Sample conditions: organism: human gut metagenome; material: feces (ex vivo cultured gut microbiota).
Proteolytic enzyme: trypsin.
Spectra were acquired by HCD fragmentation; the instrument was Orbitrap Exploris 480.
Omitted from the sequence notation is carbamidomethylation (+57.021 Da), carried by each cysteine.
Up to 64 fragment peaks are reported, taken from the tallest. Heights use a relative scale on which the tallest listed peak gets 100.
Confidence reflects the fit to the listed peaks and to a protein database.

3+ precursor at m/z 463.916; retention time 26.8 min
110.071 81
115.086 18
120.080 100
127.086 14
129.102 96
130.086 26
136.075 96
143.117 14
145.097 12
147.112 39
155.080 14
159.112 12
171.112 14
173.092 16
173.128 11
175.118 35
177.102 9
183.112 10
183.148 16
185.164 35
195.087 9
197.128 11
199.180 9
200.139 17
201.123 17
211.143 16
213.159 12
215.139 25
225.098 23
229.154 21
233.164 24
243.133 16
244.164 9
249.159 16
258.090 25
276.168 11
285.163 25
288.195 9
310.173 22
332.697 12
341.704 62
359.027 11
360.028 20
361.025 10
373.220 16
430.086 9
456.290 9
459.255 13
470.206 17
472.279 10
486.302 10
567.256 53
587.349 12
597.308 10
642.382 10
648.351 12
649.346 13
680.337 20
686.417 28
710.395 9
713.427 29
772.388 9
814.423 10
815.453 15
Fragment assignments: 147.112 -> y1 +K | 310.173 -> y2 +Y | 470.206 -> y3 +C | 567.256 -> y4 +P | 680.337 -> y5 +L | 225.098 -> b2 +HS | 177.102 -> b3 2+ +K | 597.308 -> b5 +PF | 710.395 -> b6 +I | 129.102 -> y1-H2O | 130.086 -> y1-NH3 | 373.220 -> int KPF | 486.302 -> int KPFI | 110.071 -> imm. H | 120.080 -> imm. F | 136.075 -> imm. Y
Assignment: HSKPFILPCYK
Match confidence: near certain
Mods: only the fixed ones
Formula: C66H100N16O15S
Monoisotopic mass: 1388.7275 Da
Backbone bonds with an ion: 8 of 10
Observed mass: 1388.726 Da
Peptide ends: one end was not made by the enzyme
Stretches of unproven order: H1-S2, P4-F5